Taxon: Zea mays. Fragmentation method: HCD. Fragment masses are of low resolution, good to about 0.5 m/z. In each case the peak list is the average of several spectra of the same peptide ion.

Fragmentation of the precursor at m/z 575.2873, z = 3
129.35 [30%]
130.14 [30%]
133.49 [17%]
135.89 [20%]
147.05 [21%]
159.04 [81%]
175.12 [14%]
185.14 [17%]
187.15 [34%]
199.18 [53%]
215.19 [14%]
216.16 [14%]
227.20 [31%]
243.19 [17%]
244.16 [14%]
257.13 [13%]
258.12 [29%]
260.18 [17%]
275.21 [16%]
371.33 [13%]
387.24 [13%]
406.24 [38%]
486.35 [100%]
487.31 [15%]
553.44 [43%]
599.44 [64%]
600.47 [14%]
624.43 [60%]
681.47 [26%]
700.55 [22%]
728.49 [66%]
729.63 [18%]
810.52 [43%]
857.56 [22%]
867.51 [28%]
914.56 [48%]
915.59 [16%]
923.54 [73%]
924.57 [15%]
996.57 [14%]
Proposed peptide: RTIDLEEGWAFMQK
Chance of being right: 0.99
Could also be: none in contention
Elemental formula: C77H118N20O23S
Theoretical neutral mass: 1722.8399 Da
Backbone bonds with an ion: 11 of 13
Order not shown by the fragments: R1-I3
Marked peaks: 486.35 (b4+) | 159.04 (immonium W) | 728.49 (b6+) | 599.44 (b5+) | 624.43 (y5+) | 914.56 (b8+) | 553.44 (y4+) | 810.52 (y6+) | 406.24 (y3+) | 867.51 (y7+) | 857.56 (b7+) | 147.05 (y1+) | 729.63 (b6+ M+1) | 275.21 (y2+) | 915.59 (b8+ M+1) | 487.31 (b4+ M+1) | 996.57 (y8+) | 600.47 (b5+ M+1) | 371.33 (b3+)